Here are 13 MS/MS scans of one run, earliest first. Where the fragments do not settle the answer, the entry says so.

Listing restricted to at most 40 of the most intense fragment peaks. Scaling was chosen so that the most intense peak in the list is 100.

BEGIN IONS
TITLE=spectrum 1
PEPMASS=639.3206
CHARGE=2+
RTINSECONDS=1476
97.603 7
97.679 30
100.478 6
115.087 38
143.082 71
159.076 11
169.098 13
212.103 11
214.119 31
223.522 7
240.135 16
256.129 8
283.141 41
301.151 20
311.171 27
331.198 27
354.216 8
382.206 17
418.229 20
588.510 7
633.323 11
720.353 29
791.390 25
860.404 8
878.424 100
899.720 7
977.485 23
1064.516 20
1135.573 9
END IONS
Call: AAASVSASSQSPSK [0.99]
Mods: none
Precursor error: +0.6 ppm
Cleavages seen: 9 of 13
Protein: Uncharacterized protein (LtaPh_3543600, A0A640KT76)
Measured neutral mass: 1276.627 Da
Peak annotations: 331.198 = y3, 418.229 = y4, 633.323 = y6, 720.353 = y7, 791.390 = y8, 878.424 = y9, 977.485 = y10, 1064.516 = y11, 1135.573 = y12, 143.082 = b2, 214.119 = b3, 301.151 = b4, 860.404 = b10, 283.141 = b4-H2O, 382.206 = b5-H2O, 115.087 = a2, 159.076 = int(AS)

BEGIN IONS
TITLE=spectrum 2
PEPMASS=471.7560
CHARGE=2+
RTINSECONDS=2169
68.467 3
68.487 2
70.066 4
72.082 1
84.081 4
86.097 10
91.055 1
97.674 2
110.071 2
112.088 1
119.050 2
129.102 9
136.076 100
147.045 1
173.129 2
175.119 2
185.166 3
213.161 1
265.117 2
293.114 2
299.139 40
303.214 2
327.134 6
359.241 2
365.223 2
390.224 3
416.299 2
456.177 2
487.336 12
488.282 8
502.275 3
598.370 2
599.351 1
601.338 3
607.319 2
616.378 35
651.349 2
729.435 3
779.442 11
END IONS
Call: YYEALRK [0.99]
Mods: none
Precursor error: +0.4 ppm
Cleavages seen: 5 of 6
Protein: DNA photolyase, putative (LtaPh_0903600, A0A640K9A1)
Measured neutral mass: 941.497 Da
Peak annotations: 303.214 = y2, 416.299 = y3, 487.336 = y4, 616.378 = y5, 779.442 = y6, 390.224 = y6++, 327.134 = b2, 456.177 = b3, 129.102 = y1-H2O, 598.370 = y5-H2O, 599.351 = y5-NH3, 299.139 = a2, 265.117 = int(YE-CO), 293.114 = int(YE), 84.081 = K-NH3 immonium, 86.097 = L/I immonium, 112.088 = R-NH3 immonium, 136.076 = Y immonium

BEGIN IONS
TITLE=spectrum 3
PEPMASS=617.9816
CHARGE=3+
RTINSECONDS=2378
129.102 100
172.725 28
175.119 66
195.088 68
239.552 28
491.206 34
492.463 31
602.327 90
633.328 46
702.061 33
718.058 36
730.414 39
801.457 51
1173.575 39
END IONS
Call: HGNELKDQEAKGQLER [0.90]
Mods: none
Precursor error: -0.3 ppm
Cleavages seen: 6 of 15
Protein: Major vault protein (LtaPh_0500700, A0A640KE01)
Measured neutral mass: 1850.923 Da
Peak annotations: 175.119 = y1, 602.327 = y5, 730.414 = y6, 801.457 = y7, 1173.575 = y10, 195.088 = b2

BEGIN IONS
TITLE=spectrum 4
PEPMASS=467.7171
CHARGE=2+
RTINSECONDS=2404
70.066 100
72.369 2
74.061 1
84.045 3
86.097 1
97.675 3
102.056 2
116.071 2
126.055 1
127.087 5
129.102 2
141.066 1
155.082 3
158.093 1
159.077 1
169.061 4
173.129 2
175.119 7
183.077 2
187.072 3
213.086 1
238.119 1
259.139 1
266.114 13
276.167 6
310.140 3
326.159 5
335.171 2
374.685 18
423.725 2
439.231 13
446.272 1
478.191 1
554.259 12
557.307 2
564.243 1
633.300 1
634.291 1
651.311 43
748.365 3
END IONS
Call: EGPPDYTR [0.99]
Mods: none
Precursor error: +0.5 ppm
Cleavages seen: 6 of 7
Protein: Uncharacterized protein (LtaPh_1405600, A0A640KBY1)
Measured neutral mass: 933.420 Da
Peak annotations: 175.119 = y1, 276.167 = y2, 439.231 = y3, 554.259 = y4, 651.311 = y5, 326.159 = y5++, 748.365 = y6, 374.685 = y6++, 187.072 = b2, 158.093 = y1-NH3, 259.139 = y2-NH3, 633.300 = y5-H2O, 169.061 = b2-H2O, 266.114 = b3-H2O, 478.191 = b5-H2O, 102.056 = a1, 159.077 = a2, 127.087 = int(GP-CO), 155.082 = int(GP), 213.086 = int(PD), 310.140 = int(PPD), 70.066 = P immonium, 74.061 = T immonium, 84.045 = E-H2O immonium

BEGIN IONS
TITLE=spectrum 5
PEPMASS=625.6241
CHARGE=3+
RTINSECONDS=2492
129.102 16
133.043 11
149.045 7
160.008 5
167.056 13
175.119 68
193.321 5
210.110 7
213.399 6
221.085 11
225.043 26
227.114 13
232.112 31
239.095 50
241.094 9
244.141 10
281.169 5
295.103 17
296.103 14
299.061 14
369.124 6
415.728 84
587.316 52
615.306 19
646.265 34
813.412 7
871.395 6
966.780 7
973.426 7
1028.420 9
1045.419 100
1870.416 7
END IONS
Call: C[+57.0215]VDRDFHDSRPVSER [0.90]
Mods: carbamidomethylation on C1
Precursor error: +0.8 ppm
Cleavages seen: 4 of 14
Protein: Uncharacterized protein (LtaPh_1504100, A0A640KC04)
Measured neutral mass: 1873.850 Da
Peak annotations: 175.119 = y1, 587.316 = y5, 415.728 = y7++, 615.306 = y10++, 646.265 = b5, 1045.419 = b8, 133.043 = a1, 232.112 = a2, 244.141 = int(SR)

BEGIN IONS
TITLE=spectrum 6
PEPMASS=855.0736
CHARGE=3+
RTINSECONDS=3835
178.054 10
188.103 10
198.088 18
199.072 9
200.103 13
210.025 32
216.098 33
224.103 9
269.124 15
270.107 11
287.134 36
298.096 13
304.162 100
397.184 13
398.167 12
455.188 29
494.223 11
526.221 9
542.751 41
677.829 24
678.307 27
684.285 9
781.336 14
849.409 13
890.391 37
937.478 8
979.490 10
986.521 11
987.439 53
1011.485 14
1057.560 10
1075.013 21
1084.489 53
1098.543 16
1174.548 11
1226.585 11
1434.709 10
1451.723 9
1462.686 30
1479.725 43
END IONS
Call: QSAQGASPLRPEEGAPPPDATSDER [0.90]
Mods: none
Precursor error: +1.7 ppm
Cleavages seen: 8 of 24
Protein: Uncharacterized protein (LtaPh_1503300, A0A640KHI2)
Measured neutral mass: 2562.199 Da
Peak annotations: 304.162 = y2, 678.307 = y6, 890.391 = y8, 987.439 = y9, 494.223 = y9++, 1084.489 = y10, 542.751 = y10++, 1075.013 = y21++, 1174.548 = y23++, 216.098 = b2, 287.134 = b3, 1479.725 = b15, 198.088 = b2-H2O, 199.072 = b2-NH3, 269.124 = b3-H2O, 270.107 = b3-NH3, 397.184 = b4-H2O, 398.167 = b4-NH3, 455.188 = b5-NH3, 526.221 = b6-NH3, 979.490 = b10-NH3, 1462.686 = b15-NH3, 188.103 = a2, 1451.723 = a15, 849.409 = parent-NH3+++, 200.103 = int(AQ)

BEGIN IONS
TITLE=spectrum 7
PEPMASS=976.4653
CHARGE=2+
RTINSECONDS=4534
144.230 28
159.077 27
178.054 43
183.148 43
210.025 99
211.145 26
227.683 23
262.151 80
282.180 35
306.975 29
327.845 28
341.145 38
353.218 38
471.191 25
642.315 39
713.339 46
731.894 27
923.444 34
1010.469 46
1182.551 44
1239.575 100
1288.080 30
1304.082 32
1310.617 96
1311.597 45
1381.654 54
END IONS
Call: ASSDPLAAGTASSSTGTLDSR [0.90]
Mods: none
Precursor error: +1.5 ppm
Cleavages seen: 8 of 20
Protein: Uncharacterized protein (LtaPh_1503300, A0A640KHI2)
Measured neutral mass: 1950.916 Da
Peak annotations: 262.151 = y2, 923.444 = y9, 1010.469 = y10, 1182.551 = y12, 1239.575 = y13, 1310.617 = y14, 1381.654 = y15, 159.077 = b2, 642.315 = b7, 713.339 = b8, 183.148 = int(PL-CO), 211.145 = int(PL), 282.180 = int(PLA), 353.218 = int(PLAA)

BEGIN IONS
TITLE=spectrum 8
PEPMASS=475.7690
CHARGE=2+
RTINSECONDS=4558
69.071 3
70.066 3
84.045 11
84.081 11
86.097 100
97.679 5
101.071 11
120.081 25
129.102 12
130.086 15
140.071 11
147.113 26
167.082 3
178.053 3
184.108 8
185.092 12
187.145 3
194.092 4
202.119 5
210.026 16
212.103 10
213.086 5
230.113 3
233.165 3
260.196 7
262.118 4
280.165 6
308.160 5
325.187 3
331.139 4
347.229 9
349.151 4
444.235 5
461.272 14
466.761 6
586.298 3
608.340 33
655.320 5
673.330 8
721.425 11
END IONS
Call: QTIFNSIK [0.99]
Mods: none
Precursor error: +0.2 ppm
Cleavages seen: 6 of 7
Protein: Pyruvate dehydrogenase E1 component subunit beta (LtaPh_2518000, A0A640KP99)
Measured neutral mass: 949.523 Da
Peak annotations: 147.113 = y1, 260.196 = y2, 347.229 = y3, 461.272 = y4, 608.340 = y5, 721.425 = y6, 230.113 = b2, 129.102 = y1-H2O, 130.086 = y1-NH3, 212.103 = b2-H2O, 213.086 = b2-NH3, 325.187 = b3-H2O, 586.298 = b5-H2O, 673.330 = b6-H2O, 101.071 = a1, 202.119 = a2, 466.761 = parent-H2O++, 262.118 = int(FN), 331.139 = int(FNS-H2O), 349.151 = int(FNS), 84.045 = Q-NH3 immonium, 84.081 = K-NH3 immonium, 86.097 = L/I immonium, 120.081 = F immonium

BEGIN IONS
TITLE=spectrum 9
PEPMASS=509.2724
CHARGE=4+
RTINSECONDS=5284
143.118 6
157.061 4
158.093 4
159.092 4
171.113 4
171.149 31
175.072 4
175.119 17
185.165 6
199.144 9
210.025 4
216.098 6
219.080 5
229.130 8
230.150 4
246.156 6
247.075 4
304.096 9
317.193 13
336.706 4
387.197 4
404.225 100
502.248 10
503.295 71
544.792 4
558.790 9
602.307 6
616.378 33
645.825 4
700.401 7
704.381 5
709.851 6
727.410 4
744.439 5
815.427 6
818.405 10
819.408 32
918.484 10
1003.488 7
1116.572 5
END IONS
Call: TKKGDAVDMGLSSQLVSAAR [0.99]
Mods: none
Precursor error: +1.5 ppm
Cleavages seen: 13 of 19
Protein: Uncharacterized protein (LtaPh_2612500, A0A640KK99)
Measured neutral mass: 2033.060 Da
Peak annotations: 175.119 = y1, 246.156 = y2, 317.193 = y3, 404.225 = y4, 503.295 = y5, 616.378 = y6, 744.439 = y7, 230.150 = b2, 700.401 = b7, 815.427 = b8, 1003.488 = b10, 502.248 = b10++, 1116.572 = b11, 558.790 = b11++, 602.307 = b12++, 645.825 = b13++, 709.851 = b14++, 158.093 = y1-NH3, 229.130 = y2-NH3, 387.197 = y4-NH3, 727.410 = y7-NH3, 171.113 = b3-NH3++, 157.061 = int(SS-H2O), 175.072 = int(SS), 216.098 = int(SQ), 219.080 = int(DM-CO), 247.075 = int(DM), 304.096 = int(DMG)

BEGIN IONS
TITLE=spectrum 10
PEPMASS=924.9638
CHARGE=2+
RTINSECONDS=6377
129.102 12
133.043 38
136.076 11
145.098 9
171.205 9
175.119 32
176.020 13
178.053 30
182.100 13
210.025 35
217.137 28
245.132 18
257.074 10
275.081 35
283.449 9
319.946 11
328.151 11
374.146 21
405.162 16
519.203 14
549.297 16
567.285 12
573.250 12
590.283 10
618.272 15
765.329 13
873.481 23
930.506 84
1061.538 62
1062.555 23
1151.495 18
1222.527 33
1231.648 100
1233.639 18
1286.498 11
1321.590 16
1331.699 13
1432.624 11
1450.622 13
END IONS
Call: MLC[+57.0215]NVGLMGPQVTTTAR [0.99]
Mods: carbamidomethylation on C3
Precursor error: +4.0 ppm
Cleavages seen: 9 of 16
Protein: Uncharacterized protein (LtaPh_2830000, A0A640KL84)
Measured neutral mass: 1847.913 Da
Peak annotations: 175.119 = y1, 549.297 = y5, 873.481 = y8, 930.506 = y9, 1061.538 = y10, 1231.648 = y12, 245.132 = b2, 405.162 = b3, 519.203 = b4, 618.272 = b5, 217.137 = a2, 275.081 = int(C[+57.0215]N), 374.146 = int(C[+57.0215]NV), 133.043 = C(cam) immonium

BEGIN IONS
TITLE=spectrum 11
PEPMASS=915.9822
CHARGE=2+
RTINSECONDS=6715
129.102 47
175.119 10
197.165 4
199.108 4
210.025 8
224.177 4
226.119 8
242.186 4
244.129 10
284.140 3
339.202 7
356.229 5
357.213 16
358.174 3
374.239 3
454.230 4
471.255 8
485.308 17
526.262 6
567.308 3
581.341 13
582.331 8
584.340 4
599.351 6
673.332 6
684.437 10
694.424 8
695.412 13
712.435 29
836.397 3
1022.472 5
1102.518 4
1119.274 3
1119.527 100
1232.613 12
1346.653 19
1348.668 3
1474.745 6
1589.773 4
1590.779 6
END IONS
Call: KLDKNIPWYFSTYR [0.99]
Mods: none
Precursor error: +1.9 ppm
Cleavages seen: 10 of 13
Protein: Uncharacterized protein (LtaPh_3032700, A0A640KMK1)
Measured neutral mass: 1829.950 Da
Peak annotations: 175.119 = y1, 526.262 = y4, 673.332 = y5, 836.397 = y6, 1022.472 = y7, 1119.527 = y8, 1232.613 = y9, 1346.653 = y10, 1474.745 = y11, 1589.773 = y12, 242.186 = b2, 357.213 = b3, 485.308 = b4, 599.351 = b5, 712.435 = b6, 224.177 = b2-H2O, 339.202 = b3-H2O, 581.341 = b5-H2O, 694.424 = b6-H2O, 695.412 = b6-NH3, 684.437 = a6, 244.129 = int(DK), 284.140 = int(PW), 356.229 = int(KNI), 358.174 = int(DKN), 471.255 = int(LDKN), 1590.779 = y12 M+1

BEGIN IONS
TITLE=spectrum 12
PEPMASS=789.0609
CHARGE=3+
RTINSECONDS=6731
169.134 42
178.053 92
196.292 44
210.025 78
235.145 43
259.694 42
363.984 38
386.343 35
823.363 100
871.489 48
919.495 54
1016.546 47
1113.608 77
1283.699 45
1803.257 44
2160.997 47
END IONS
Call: HVAEADEAVC[+57.0215]IGPPPAVNSYLR [0.60]; alternatively something unlisted [0.40]
Measured neutral mass: 2364.161 Da
Peak annotations: 919.495 = y8, 1016.546 = y9, 1113.608 = y10, 1283.699 = y12, 823.363 = b8

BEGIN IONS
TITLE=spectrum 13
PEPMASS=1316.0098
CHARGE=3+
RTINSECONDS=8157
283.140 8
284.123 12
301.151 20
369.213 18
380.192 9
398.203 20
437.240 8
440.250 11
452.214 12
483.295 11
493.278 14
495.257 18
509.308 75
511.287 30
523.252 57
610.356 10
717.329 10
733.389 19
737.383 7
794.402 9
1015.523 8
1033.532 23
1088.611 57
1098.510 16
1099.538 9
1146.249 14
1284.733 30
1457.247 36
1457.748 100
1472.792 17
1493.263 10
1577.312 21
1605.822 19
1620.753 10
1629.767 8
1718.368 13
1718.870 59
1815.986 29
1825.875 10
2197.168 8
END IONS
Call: AAASPLPEGPAAPPEVYMPFHPFVGMPVPPGVQTPPAPK [0.90]
Mods: none
Precursor error: +2.0 ppm
Cleavages seen: 13 of 38
Protein: Dnaj-like protein (LtaPh_3011400, A0A640KMY6)
Measured neutral mass: 3945.008 Da
Peak annotations: 509.308 = y5, 610.356 = y6, 1088.611 = y11, 1284.733 = y13, 1472.792 = y15, 1815.986 = y18, 2197.168 = y21, 1457.247 = y27++, 1718.368 = y33++, 301.151 = b4, 398.203 = b5, 511.287 = b6, 737.383 = b8, 794.402 = b9, 1033.532 = b12, 283.140 = b4-H2O, 380.192 = b5-H2O, 493.278 = b6-H2O, 1015.523 = b12-H2O, 483.295 = a6, 284.123 = int(PEG), 369.213 = int(ASPL), 437.240 = int(PLPE), 452.214 = int(PEGPA), 523.252 = int(PEGPAA), 717.329 = int(PPEVYM), 1457.748 = y27++ M+1

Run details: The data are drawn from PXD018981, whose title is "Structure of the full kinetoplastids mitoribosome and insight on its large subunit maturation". The study's record names Leishmania tarentolae and Trypanosoma cruzi cruzi. The proteins underwent trypsin digestion. These are HCD spectra acquired on Q Exactive.